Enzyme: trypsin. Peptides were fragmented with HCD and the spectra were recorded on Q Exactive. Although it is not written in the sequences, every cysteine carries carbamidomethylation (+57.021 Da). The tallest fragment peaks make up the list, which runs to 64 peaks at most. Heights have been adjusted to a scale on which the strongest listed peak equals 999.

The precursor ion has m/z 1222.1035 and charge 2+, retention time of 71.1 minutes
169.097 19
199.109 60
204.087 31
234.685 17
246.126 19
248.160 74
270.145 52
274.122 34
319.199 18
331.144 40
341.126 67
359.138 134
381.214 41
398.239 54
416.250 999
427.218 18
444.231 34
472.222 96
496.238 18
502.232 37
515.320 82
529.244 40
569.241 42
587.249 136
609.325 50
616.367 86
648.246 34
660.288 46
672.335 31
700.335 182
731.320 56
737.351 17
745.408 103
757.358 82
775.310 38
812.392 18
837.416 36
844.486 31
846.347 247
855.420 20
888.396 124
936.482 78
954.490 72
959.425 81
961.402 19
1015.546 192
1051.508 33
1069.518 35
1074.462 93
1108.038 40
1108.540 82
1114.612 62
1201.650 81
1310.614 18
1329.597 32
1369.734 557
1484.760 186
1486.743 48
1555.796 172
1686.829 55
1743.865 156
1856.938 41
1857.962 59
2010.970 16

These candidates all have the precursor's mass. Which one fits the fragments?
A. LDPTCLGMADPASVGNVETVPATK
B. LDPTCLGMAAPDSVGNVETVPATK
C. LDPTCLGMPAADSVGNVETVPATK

A.

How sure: 99%
Assignments: int(PA) (169.097); int(PT) (199.109); int(CL-CO) (246.126); y2 (248.160); int(PAT) (270.145); int(CL) (274.122); y3 (319.199); int(CLG) (331.144); int(PTC-H2O) (341.126); int(PTC) (359.138); y4-H2O (398.239); y4 (416.250); b4 (427.218); int(PTCL) (472.222); y5 (515.320); int(PTCLG) (529.244); b5-H2O (569.241); b5 (587.249); y6 (616.367); int(PTCLGM) (660.288); a6 (672.335); b6 (700.335); y7 (745.408); b7 (757.358); y8 (844.486); b8 (888.396); b9 (959.425); y10 (1015.546); b10 (1074.462); y22++ (1108.038); y22++ M+1 (1108.540); y11 (1114.612); y12 (1201.650); b13 (1329.597); y14 (1369.734); y15 (1484.760); y16 (1555.796); y17 (1686.829); y18 (1743.865); y19 (1856.938)